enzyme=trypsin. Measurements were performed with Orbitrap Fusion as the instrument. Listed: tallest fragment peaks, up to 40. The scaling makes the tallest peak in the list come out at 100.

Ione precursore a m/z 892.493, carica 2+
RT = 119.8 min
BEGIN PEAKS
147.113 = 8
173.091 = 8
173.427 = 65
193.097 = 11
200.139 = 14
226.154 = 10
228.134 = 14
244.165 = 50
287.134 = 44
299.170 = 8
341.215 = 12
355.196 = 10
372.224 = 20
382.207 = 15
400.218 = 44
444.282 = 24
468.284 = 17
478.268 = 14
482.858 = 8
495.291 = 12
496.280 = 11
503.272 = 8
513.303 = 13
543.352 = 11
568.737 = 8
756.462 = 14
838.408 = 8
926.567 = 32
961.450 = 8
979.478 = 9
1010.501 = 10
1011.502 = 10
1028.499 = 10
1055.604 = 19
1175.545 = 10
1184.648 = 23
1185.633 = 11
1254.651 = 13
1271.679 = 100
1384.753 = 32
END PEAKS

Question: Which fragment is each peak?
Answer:
147.113  y1
173.091  b2
200.139  internal NL-CO
226.154  y2-H2O
228.134  internal NL
244.165  y2
287.134  b3
299.170  internal ANL
341.215  internal NLL
372.224  a4
382.207  b4-H2O
400.218  b4
444.282  y4
495.291  b5-H2O
496.280  b5-NH3
513.303  b5
543.352  y5
756.462  y7
926.567  y9
1010.501  b10-H2O
1011.502  b10-NH3
1055.604  y10
1184.648  y11
1254.651  y12-NH3
1271.679  y12
1384.753  y13

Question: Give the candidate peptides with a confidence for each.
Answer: TANLLSEEGLNVVSLPK
Estimated confidence: very strong, 99%

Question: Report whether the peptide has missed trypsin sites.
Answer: The peptide contains none.

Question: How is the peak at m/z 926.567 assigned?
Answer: Identity of m/z 926.567: y9 - the last 9 residues (GLNVVSLPK), charge 1+.

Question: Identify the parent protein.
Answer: ATP-dependent 6-phosphofructokinase (pfkA, C0CVS5, [Clostridium] asparagiforme), residues 137 to 153.